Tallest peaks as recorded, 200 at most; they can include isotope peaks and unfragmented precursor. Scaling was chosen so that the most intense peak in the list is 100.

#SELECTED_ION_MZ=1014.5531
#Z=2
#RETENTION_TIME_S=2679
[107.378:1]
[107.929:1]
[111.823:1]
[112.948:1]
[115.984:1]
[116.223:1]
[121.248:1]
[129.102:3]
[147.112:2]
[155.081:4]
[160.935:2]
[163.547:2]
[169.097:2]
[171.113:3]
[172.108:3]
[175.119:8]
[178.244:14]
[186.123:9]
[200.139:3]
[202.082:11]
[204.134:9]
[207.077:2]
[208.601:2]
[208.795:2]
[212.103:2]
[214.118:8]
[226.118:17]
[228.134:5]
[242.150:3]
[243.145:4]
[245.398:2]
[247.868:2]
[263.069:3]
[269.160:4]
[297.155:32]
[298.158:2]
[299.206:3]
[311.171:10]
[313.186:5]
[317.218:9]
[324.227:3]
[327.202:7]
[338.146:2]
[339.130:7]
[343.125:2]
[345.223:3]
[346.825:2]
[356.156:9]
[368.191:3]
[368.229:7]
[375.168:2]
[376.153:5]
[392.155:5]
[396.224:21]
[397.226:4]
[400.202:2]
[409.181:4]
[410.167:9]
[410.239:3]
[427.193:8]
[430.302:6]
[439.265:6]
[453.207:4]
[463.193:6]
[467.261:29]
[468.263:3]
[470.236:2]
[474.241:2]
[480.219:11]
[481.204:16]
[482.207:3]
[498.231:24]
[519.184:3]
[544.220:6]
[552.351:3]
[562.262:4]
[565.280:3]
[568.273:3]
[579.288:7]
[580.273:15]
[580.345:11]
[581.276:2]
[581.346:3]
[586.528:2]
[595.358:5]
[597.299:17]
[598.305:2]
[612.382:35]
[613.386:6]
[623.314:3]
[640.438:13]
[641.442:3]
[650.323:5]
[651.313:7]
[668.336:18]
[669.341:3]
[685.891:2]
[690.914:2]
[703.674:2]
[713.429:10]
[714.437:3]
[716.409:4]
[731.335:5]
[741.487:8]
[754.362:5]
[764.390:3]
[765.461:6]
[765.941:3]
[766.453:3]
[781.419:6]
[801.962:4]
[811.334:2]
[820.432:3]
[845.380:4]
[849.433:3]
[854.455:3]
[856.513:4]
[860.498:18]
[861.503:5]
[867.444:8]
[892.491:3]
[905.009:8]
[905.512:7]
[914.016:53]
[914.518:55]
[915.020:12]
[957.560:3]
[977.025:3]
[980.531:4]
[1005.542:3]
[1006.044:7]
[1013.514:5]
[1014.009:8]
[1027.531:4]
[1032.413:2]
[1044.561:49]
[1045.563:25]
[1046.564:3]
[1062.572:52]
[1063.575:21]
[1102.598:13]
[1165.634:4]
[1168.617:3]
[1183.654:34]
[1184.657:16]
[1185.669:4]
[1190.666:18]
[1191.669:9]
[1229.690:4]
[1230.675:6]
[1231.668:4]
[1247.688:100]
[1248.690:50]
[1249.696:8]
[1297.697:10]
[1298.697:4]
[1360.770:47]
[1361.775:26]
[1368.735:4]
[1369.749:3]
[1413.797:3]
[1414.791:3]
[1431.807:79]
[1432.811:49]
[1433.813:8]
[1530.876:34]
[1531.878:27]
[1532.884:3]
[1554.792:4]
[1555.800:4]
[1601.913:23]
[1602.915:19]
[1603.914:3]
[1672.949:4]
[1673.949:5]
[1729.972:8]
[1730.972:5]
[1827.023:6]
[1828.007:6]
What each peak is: 175.119 -> y1, 345.223 -> y3, 612.382 -> y6, 713.429 -> y7, 860.498 -> y8, 1062.572 -> y9, 1190.666 -> y10, 1247.688 -> y11, 1360.770 -> y12, 1431.807 -> y13, 716.409 -> y13 2+, 1530.876 -> y14, 765.941 -> y14 2+, 1601.913 -> y15, 1672.949 -> y16, 1729.972 -> y17, 1827.023 -> y18, 914.016 -> y18 2+, 202.082 -> b2, 356.156 -> b4, 427.193 -> b5, 498.231 -> b6, 597.299 -> b7, 668.336 -> b8, 781.419 -> b9, 1168.617 -> b12, 595.358 -> y6-NH3, 1044.561 -> y9-H2O, 1413.797 -> y13-H2O, 905.009 -> y18-H2O 2+, 338.146 -> b4-H2O, 339.130 -> b4-NH3, 409.181 -> b5-H2O, 410.167 -> b5-NH3, 480.219 -> b6-H2O, 481.204 -> b6-NH3, 579.288 -> b7-H2O, 580.273 -> b7-NH3, 650.323 -> b8-H2O, 651.313 -> b8-NH3, 764.390 -> b9-NH3, 820.432 -> b10-H2O, 470.236 -> a6, 1005.542 -> p-H2O 2+, 1006.044 -> p-NH3 2+, 155.081 -> internal PG, 171.113 -> internal AV, 186.123 -> internal GK, 212.103 -> internal NP, 226.118 -> internal PGA, 228.134 -> internal GLG, 242.150 -> internal AAV, 297.155 -> internal PGAA, 299.206 -> internal IGK, 313.186 -> internal AAVA, 396.224 -> internal PGAAV, 467.261 -> internal PGAAVA, 298.158 -> internal PGAA iso1, 397.226 -> internal PGAAV iso1, 468.263 -> internal PGAAVA iso1, 482.207 -> b6-NH3 iso1, 581.276 -> b7-NH3 iso1, 598.305 -> b7 iso1, 613.386 -> y6 iso1, 669.341 -> b8 iso1, 714.437 -> y7 iso1, 861.503 -> y8 iso1, 905.512 -> y18-H2O 2+ iso1, 914.518 -> y18 2+ iso1, 915.020 -> y18 2+ iso2, 1045.563 -> y9-H2O iso1, 1046.564 -> y9-H2O iso2, 1063.575 -> y9 iso1, 1191.669 -> y10 iso1, 1248.690 -> y11 iso1, 1249.696 -> y11 iso2, 1361.775 -> y12 iso1, 1414.791 -> y13-H2O iso1, 1432.811 -> y13 iso1, 1433.813 -> y13 iso2, 1531.878 -> y14 iso1, 1532.884 -> y14 iso2, 1602.915 -> y15 iso1, 1603.914 -> y15 iso2, 1673.949 -> y16 iso1, 1730.972 -> y17 iso1
Leading candidate: SNPGAAVAIGKW(ox)FTPGLGLR, 90%
Chemical formula: C93H146N26O25
Calculated mass: 2027.0952 Da
Bonds covered: 15 of 19
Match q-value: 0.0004
Measured neutral mass: 2027.092 Da
Order not fixed by the main ion series: S1-N2, P15-L17, G18-L19

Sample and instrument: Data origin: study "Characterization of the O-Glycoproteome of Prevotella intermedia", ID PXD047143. The sample derives from Prevotella intermedia ATCC 25611 = DSM 20706. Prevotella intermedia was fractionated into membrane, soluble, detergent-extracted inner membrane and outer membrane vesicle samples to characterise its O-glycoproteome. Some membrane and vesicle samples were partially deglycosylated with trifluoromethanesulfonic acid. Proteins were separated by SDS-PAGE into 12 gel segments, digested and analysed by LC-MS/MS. Sample details: strain: ATCC 25611. The digest was prepared with trypsin. Instrument for these spectra: Orbitrap Fusion Lumos.